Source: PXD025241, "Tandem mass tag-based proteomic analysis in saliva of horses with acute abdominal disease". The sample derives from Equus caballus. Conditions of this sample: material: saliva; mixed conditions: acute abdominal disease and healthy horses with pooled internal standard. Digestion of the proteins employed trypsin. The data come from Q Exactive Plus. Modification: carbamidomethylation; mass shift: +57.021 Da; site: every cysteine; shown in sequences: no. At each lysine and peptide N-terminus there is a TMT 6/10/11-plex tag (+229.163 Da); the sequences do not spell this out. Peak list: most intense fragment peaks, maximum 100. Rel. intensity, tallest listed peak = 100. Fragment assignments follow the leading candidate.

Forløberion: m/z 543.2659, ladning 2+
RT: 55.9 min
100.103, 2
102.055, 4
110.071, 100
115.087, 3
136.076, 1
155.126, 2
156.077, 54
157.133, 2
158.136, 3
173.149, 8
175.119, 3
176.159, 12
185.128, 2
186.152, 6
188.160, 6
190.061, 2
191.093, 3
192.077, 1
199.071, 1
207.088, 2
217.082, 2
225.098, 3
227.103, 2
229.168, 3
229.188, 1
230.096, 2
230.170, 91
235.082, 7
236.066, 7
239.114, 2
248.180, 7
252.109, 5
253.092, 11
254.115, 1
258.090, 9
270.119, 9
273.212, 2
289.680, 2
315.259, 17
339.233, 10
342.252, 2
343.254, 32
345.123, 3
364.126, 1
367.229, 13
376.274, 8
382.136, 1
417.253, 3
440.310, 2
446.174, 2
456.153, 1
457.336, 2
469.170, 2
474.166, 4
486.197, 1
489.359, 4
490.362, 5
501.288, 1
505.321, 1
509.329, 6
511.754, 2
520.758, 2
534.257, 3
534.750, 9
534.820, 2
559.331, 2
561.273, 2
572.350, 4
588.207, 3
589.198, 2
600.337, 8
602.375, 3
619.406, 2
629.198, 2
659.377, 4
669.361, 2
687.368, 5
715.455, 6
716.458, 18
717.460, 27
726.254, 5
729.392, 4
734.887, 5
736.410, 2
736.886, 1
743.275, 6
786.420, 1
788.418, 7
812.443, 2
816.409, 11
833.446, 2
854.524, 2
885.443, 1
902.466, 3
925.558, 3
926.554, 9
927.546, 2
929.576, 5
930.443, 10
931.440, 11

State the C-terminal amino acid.
Histidine (H).

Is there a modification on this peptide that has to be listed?
No modifications to list.

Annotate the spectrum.
mz,ion
102.055,immonium E
110.071,immonium H
156.077,y1+
199.071,SE-H2O internal
217.082,SE internal
230.096,PC-CO internal
230.170,tag ion
252.109,y2-H2O+
253.092,y2-NH3+
258.090,PC internal
270.119,y2+
315.259,a1+
343.254,b1+
345.123,PCS internal
382.136,y3-NH3+
440.310,b2+
469.170,y4-NH3+
474.166,PCSE internal
486.197,y4+
534.257,p-H2O++
534.750,p-NH3++
588.207,PCSEN internal
600.337,b3+
629.198,y5-NH3+
659.377,a4+
669.361,b4-H2O+
687.368,b4+
726.254,y6-NH3+
743.275,y6+
788.418,a5+
816.409,b5+

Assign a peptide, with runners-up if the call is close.
LPCSENH [0.98]

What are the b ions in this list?
b1, b2, b3, b4 and b5.

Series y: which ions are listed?
y1, y2, y4 and y6.

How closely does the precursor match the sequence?
-0.2 ppm, based on a calculated m/z of 543.2660.